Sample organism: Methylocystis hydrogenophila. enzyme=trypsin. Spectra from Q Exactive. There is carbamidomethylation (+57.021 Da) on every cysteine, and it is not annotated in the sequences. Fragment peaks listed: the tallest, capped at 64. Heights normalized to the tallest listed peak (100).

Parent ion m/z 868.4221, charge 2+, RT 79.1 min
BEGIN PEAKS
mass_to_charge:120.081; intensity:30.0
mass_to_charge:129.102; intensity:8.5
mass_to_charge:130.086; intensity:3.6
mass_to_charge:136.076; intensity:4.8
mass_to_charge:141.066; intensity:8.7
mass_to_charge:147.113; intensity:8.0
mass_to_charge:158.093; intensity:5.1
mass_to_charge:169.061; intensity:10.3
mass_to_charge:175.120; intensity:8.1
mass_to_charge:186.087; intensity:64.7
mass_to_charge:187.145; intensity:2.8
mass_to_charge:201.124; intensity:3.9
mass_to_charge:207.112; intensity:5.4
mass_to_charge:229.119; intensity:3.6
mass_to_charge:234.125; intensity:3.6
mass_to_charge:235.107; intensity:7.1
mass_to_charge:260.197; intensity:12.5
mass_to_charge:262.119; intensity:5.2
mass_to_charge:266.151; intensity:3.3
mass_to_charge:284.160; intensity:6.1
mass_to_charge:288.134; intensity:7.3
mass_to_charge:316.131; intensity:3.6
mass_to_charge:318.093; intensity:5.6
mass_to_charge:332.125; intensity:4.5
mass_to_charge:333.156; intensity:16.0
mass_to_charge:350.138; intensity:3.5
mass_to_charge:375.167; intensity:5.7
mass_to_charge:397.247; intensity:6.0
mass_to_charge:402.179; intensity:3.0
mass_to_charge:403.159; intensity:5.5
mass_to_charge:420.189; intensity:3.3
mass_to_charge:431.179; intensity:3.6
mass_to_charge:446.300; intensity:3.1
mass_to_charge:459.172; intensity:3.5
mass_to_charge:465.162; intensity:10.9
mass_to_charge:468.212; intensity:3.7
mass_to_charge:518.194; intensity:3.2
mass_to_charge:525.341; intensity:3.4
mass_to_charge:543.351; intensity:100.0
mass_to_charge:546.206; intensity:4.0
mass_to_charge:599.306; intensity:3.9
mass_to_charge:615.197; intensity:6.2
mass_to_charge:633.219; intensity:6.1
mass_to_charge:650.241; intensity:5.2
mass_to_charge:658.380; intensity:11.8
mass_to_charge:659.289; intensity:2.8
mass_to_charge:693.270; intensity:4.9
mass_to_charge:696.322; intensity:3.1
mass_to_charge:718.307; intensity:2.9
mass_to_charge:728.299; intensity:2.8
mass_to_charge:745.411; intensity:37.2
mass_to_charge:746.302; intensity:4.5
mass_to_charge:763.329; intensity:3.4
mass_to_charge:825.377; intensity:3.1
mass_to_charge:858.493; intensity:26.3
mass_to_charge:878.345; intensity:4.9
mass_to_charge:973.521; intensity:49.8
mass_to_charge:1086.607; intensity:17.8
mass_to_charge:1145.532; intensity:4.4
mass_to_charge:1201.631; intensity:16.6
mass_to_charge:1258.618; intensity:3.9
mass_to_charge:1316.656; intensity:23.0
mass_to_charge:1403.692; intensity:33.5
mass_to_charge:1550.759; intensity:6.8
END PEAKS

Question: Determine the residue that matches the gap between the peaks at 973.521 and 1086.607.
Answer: They sit 113.086 apart, and that matches leucine or isoleucine (L/I) (residue mass 113.084).

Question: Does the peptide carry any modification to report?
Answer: No, none.

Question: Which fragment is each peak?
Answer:
147.11: y1 +K
260.20: y2 +L
446.30: y4 +SV
543.35: y5 +P
658.38: y6 +D
745.41: y7 +S
858.49: y8 +I
973.52: y9 +D
1086.61: y10 +L
1201.63: y11 +D
1316.66: y12 +D
1403.69: y13 +S
1550.76: y14 +F
186.09: b2 +AN
333.16: b3 +F
420.19: b4 +S
650.24: b6 +DD
763.33: b7 +L
878.35: b8 +D
129.10: y1-H2O
130.09: y1-NH3
525.34: y5-H2O
169.06: b2-NH3
316.13: b3-NH3
402.18: b4-H2O
403.16: b4-NH3
518.19: b5-NH3
633.22: b6-NH3
746.30: b7-NH3
158.09: a2
201.12: internal IS
207.11: internal FS-CO
229.12: internal DL
234.13: internal NF-CO
235.11: internal FS
262.12: internal NF
266.15: internal PSV-H2O
284.16: internal PSV
318.09: internal SDD
332.13: internal FSD-H2O
350.14: internal FSD
397.25: internal PSVL
431.18: internal SDDL
459.17: internal DDLD
465.16: internal FSDD
120.08: imm F

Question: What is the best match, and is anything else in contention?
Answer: ANFSDDLDISDPSVLK
Chance of being right: 0.99

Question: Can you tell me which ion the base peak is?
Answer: The annotation at m/z 543.351 is y5, which stands for the last 5 residues (PSVLK), charge 1+.

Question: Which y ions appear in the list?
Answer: y1, y2, y4, y5, y6, y7, y8, y9, y10, y11, y12, y13 and y14.

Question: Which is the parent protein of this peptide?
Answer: 2-hydroxychromene-2-carboxylate isomerase (EHO51_09980, A0A3G8M4Z6, Methylocystis rosea), residues 116 to 131.